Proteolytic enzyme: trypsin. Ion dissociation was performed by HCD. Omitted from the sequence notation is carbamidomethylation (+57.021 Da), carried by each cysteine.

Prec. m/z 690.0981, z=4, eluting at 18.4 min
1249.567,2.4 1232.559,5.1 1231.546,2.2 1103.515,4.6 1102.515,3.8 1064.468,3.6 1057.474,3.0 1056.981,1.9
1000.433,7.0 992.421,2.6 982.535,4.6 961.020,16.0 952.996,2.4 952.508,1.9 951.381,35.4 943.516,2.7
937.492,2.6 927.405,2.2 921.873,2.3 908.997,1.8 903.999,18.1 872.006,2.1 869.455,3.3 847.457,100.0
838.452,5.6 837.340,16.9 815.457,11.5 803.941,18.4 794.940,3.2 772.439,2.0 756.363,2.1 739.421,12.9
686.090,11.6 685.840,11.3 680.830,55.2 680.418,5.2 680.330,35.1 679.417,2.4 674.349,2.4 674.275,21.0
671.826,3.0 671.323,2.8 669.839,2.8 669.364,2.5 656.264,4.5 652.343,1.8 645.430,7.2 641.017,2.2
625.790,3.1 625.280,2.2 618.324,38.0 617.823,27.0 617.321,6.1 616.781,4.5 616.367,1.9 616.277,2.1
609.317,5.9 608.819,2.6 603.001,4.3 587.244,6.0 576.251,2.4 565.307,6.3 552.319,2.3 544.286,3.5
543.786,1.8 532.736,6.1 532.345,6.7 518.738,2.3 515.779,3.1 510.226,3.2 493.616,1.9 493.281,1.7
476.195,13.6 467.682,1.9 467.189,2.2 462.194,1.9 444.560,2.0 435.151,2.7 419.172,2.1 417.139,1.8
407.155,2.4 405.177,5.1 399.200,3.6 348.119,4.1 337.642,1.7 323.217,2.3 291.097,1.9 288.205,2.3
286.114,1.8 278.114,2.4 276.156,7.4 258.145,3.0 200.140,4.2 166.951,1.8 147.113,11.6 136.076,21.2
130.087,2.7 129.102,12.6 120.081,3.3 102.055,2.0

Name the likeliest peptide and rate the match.
GREDESYNISEVM(ox)SKEEILSVAKK
Estimated confidence: 0.99
Next best: none

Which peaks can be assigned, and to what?
- 847.46: y15++
- 951.38: b8
- 136.08: imm. Y
- 674.28: b6
- 803.94: y14++
- 904.00: y16++
- 837.34: b7
- 961.02: y17++
- 476.20: b8++
- 739.42: y13++
- 129.10: y1-H2O
- 686.09: p-NH3++++ M+1
- 147.11: y1
- 815.46: y15-CH4SO++
- 685.84: p-NH3++++
- 645.43: y6
- 1000.43: b17++
- 532.35: y5
- 565.31: y15+++
- 532.74: b9++
- 587.24: b5
- 838.45: y15-H2O++
- 656.26: b6-H2O
- 603.00: y16+++
- 200.14: AK internal
- 1064.47: b9
- 794.94: y14-H2O++
- 1057.47: b18++ M+1
- 258.15: KE internal
- 130.09: y1-NH3
- 278.11: YN internal
- 576.25: b10++
- 323.22: y6++
- 927.41: b16-NH3++
- 641.02: y17+++
- 467.19: b8-H2O++
- 419.17: b7++
- 102.06: imm. E
- 616.37: y11++
- 467.68: b8-NH3++
- 1056.98: b18++
- 493.62: y13+++ M+1
- 952.51: y17-NH3++
- 337.64: b6++
- 493.28: y13+++

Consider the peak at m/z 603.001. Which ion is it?
What appears at m/z 603.001 is y16+++, namely the last 16 residues (ISEVMSKEEILSVAKK), charge 3+.

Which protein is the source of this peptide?
Lymphoid-specific helicase (HELLS, Q9NRZ9), residues 130 to 153.

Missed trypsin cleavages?
Uncut after R2, K15 and K23; total 3.

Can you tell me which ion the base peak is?
The identity of the m/z 847.457 peak is y15++: the last 15 residues (SEVMSKEEILSVAKK), charge 2+.